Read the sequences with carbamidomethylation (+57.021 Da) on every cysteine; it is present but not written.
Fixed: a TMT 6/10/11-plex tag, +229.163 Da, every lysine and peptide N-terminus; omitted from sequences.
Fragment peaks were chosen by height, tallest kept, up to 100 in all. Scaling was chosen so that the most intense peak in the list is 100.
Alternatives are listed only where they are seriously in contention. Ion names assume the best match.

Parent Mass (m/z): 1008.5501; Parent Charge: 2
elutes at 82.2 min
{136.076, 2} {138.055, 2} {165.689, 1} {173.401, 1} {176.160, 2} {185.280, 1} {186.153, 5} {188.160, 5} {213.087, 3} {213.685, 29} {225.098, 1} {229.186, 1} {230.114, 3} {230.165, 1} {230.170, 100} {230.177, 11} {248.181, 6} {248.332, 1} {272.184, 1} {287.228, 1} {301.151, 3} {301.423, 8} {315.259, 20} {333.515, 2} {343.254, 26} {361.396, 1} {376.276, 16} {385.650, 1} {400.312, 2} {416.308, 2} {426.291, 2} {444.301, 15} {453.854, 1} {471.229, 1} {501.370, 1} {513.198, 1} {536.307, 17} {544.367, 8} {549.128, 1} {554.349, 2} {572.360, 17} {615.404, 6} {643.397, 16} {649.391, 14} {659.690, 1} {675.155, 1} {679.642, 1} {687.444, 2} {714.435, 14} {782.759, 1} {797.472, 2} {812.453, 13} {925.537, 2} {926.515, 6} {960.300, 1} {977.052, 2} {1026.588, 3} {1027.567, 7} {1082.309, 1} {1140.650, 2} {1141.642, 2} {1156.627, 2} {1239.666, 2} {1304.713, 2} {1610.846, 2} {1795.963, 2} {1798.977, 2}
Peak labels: y1 = 376.276, y2 = 536.307, y3 = 649.391, y4 = 812.453, y5 = 925.537, y6 = 1026.588, b1 = 343.254, b2 = 444.301, b3 = 572.360, b4 = 643.397, b5 = 714.435, b2-H2O = 426.291, b3-H2O = 554.349, b6-CH4SO = 797.472, b7-CH4SO = 926.515, b8-CH4SO = 1027.567, b9-CH4SO = 1140.650, a1 = 315.259, a2 = 416.308, a3 = 544.367, a4 = 615.404, int(TQ) = 230.114, int(TQA) = 301.151, imm Y = 136.076, intact tag = 230.170
Peptide call: ITQAAM[Oxidation]ETIYLCK
How sure: secure, 99%
Close rivals: none found
PTMs: oxidation on M6 | Molecular formula: C83[13C]8H152N18[15N]2O26S2 | Mass error: +1.0 ppm | Intensity explained: 73% | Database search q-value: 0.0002 | Neutral mass: 2015.086 Da

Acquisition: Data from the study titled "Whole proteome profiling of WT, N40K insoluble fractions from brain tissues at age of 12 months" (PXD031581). The sample comes from Mus musculus. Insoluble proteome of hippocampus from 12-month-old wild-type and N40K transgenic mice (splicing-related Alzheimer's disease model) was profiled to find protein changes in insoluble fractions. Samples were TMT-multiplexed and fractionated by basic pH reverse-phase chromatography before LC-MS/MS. Sample details: run type: fraction series; material: hippocampus; time: 12 months of age; extract: RIPA-insoluble fraction (8 M urea, 2% SDS); tmt mix: wild type and N40K transgenic; fraction: 25. Digestion was done with trypsin. Which instrument and fragmentation? Q Exactive HF and HCD.